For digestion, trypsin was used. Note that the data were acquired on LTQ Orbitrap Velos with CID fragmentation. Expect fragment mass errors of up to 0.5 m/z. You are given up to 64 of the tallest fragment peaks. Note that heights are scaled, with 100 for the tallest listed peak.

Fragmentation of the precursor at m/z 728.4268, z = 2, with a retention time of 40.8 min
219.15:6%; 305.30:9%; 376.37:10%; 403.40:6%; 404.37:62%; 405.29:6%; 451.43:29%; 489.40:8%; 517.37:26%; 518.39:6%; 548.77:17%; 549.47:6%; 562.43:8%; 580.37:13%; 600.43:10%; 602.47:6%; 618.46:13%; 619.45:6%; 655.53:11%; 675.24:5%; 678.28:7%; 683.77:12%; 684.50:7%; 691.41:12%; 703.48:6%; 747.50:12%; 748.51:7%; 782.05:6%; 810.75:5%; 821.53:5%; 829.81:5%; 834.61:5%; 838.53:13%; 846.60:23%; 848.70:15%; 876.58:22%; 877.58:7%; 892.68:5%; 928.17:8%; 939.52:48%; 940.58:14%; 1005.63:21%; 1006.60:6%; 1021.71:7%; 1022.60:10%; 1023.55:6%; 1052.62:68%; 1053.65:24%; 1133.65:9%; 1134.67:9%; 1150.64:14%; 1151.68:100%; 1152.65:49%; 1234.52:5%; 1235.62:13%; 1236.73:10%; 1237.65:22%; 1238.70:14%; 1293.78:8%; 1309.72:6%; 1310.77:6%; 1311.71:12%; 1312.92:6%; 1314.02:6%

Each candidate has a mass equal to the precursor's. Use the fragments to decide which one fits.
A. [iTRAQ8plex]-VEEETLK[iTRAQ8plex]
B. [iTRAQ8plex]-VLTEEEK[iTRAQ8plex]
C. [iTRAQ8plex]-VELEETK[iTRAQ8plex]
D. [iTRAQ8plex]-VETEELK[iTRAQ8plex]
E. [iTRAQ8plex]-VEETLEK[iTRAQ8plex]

The peptide is [iTRAQ8plex]-VLTEEEK[iTRAQ8plex] (B). b and y ions matched: 5 for A, 11 for B, 6 for C, 5 for D and 6 for E.

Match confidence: 0.90
Other candidates: [iTRAQ8plex]-VITEEEK[iTRAQ8plex] 0.05
Labelled peaks (first sequence):
- a1, 376.37
- b1, 404.37
- b1 13C, 405.29
- y1, 451.43
- a2, 489.40
- b2, 517.37
- b2 13C, 518.39
- y2-H2O, 562.43
- y2, 580.37
- b3-H2O, 600.43
- b3, 618.46
- b3 13C, 619.45
- y3-H2O, 691.41
- b4, 747.50
- b4 13C, 748.51
- y4-NH3, 821.53
- y4, 838.53
- b5, 876.58
- b5 13C, 877.58
- y5, 939.52
- y5 13C, 940.58
- b6, 1005.63
- b6 13C, 1006.60
- y6, 1052.62
- y6 13C, 1053.65